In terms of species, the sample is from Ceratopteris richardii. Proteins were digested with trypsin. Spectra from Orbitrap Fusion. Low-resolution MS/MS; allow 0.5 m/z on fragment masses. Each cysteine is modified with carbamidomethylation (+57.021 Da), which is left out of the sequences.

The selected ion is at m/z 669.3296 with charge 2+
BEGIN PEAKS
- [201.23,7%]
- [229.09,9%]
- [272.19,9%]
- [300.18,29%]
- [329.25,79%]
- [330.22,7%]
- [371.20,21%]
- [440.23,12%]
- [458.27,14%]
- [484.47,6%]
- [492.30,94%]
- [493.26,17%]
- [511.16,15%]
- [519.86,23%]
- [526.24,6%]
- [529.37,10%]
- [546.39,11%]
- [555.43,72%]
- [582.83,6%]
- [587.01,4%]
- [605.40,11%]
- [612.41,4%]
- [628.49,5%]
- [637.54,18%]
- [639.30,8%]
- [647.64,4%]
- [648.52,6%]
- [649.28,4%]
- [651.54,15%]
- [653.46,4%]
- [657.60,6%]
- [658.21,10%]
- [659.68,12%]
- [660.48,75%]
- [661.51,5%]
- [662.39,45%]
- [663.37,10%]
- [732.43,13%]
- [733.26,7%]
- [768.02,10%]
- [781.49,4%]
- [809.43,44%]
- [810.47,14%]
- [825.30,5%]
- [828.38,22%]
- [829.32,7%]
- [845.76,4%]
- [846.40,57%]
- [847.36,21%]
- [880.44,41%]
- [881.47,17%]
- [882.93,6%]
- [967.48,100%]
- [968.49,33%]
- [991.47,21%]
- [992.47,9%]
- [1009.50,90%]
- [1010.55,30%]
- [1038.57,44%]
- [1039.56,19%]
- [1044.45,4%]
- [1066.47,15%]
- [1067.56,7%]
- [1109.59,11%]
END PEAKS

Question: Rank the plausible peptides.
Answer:
* DLAASAM[Oxidation]GIYGPR: 99%

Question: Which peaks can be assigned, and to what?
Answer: a2 201.23, b2 229.09, y2 or a3 272.19, b3 300.18, y3 329.25, b4 371.20, b5-H2O 440.23, b5 458.27, y9 2+ 484.47, y4 492.30, y4 13C 493.26, y10 2+ 519.86, b6 529.37, y11-H2O 2+ 546.39, y11 2+ 555.43, y5 605.40, b7-H2O 658.21, parent-H2O 2+ 660.48, y6 662.39, y6 13C 663.37, y7 809.43, y7 13C 810.47, b9-H2O 828.38, b9-H2O 13C 829.32, b9 846.40, b9 13C 847.36, y8 880.44, y8 13C 881.47, y9 967.48, y9 13C 968.49, b10-H2O 991.47, b10-H2O 13C 992.47, b10 1009.50, b10 13C 1010.55, y10 1038.57, y10 13C 1039.56, b11 1066.47, b11 13C 1067.56, y11 1109.59

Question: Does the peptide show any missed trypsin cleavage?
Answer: None present.

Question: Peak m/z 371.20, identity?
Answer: The signal at m/z 371.20 corresponds to b4, namely the first 4 residues (DLAA), charge 1+.

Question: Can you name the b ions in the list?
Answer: b2, b3, b4, b5, b6, b9, b10 and b11.